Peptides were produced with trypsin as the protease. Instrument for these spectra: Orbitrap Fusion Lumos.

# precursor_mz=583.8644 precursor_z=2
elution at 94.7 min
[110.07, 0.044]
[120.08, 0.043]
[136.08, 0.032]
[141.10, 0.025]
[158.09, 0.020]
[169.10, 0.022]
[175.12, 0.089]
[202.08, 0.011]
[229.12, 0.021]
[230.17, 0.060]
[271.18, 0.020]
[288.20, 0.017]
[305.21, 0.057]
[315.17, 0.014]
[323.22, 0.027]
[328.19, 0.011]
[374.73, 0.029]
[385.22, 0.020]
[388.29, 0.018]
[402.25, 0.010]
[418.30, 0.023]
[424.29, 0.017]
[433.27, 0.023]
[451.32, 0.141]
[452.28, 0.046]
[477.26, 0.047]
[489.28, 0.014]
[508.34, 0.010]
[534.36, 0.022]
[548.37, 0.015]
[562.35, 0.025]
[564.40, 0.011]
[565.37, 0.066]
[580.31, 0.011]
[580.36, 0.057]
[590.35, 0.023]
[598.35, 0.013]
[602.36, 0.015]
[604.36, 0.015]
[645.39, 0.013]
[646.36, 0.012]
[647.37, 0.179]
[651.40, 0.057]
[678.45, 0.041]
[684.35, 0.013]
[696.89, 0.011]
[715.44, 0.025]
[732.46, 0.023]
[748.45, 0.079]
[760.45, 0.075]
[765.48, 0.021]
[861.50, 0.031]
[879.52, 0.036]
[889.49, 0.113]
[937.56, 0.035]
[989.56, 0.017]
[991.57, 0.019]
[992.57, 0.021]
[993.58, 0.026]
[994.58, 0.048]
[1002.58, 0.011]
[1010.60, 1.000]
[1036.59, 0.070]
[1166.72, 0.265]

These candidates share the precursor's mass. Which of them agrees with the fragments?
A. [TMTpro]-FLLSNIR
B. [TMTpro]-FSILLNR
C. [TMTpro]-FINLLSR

Which one? A, [TMTpro]-FLLSNIR.

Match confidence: 0.99
Marked peaks: 175.12 (y1), 288.20 (y2), 402.25 (y3), 489.28 (y4), 602.36 (y5), 715.44 (y6), 452.28 (b1), 565.37 (b2), 678.45 (b3), 765.48 (b4), 879.52 (b5), 158.09 (y1-NH3), 271.18 (y2-NH3), 385.22 (y3-NH3), 424.29 (a1), 1166.72 (p), 120.08 (imm(F)), 305.21 (intact tag)